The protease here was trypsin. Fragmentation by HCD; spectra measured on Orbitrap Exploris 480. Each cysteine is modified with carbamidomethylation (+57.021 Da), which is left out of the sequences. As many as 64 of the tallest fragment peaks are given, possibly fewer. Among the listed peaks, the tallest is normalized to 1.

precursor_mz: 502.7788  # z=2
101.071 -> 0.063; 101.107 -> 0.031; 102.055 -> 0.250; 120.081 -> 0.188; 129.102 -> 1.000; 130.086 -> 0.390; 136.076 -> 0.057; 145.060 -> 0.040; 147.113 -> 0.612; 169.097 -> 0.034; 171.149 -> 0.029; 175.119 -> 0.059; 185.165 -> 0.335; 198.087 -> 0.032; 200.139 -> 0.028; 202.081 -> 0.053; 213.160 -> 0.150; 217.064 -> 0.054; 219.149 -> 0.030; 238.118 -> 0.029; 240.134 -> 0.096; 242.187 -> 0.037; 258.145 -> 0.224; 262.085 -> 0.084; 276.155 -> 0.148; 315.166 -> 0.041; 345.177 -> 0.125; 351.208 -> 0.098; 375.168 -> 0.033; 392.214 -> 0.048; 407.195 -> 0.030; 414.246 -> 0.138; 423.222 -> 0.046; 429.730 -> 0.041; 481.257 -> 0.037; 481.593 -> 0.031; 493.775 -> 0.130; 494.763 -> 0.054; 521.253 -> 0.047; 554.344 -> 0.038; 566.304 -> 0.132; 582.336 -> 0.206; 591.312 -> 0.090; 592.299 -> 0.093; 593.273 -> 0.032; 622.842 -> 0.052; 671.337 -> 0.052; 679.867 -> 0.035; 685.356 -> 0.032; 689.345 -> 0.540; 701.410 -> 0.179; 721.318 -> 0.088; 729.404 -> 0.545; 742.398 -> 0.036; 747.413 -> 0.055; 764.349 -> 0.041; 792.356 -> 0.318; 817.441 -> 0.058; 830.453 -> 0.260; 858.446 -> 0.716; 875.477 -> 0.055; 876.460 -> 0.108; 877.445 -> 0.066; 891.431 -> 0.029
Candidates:
#1 SGIRPAFEK, high, 99%
Modified residues: none; Elemental formula: C45H73N13O13; Calculated mass: 1003.5451 Da; Backbone bonds with an ion: 6 of 8; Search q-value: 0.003
Ions assigned: immonium K (101.107) | immonium E (102.055) | immonium F (120.081) | y1-18 (129.102) | y1-17 (130.086) | b2 (145.060) | y1 (147.113) | int. PA (169.097) | b3-18 (240.134) | b3 (258.145) | y2 (276.155) | b4 (414.246) | y3 (423.222) | b8^2+ (429.730) | precursor-18^2+ (493.775) | a6 (554.344) | b6 (582.336) | y5 (591.312) | a7 (701.410) | b7 (729.404) | y6 (747.413) | a8 (830.453) | b8 (858.446)